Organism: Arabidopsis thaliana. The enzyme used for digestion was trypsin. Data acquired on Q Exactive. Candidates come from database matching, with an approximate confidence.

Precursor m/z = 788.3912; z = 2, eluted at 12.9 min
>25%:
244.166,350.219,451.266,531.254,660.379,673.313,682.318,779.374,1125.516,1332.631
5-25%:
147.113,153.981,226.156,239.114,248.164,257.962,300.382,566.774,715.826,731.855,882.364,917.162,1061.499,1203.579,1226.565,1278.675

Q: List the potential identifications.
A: IVHTHDSEAAAAEPK
Posterior probability: 99%
Alternative assignments: none

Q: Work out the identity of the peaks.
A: 244.166 is y2, 682.318 is y13++, 1332.631 is b13, 673.313 is y13-H2O++, 350.219 is b3, 1125.516 is y11, 531.254 is b10++, 451.266 is b4, 1226.565 is y12, 566.774 is b11++, 1061.499 is b10, 1203.579 is b12, 731.855 is y14++, 239.114 is internal-HT, 226.156 is y2-H2O, 147.113 is y1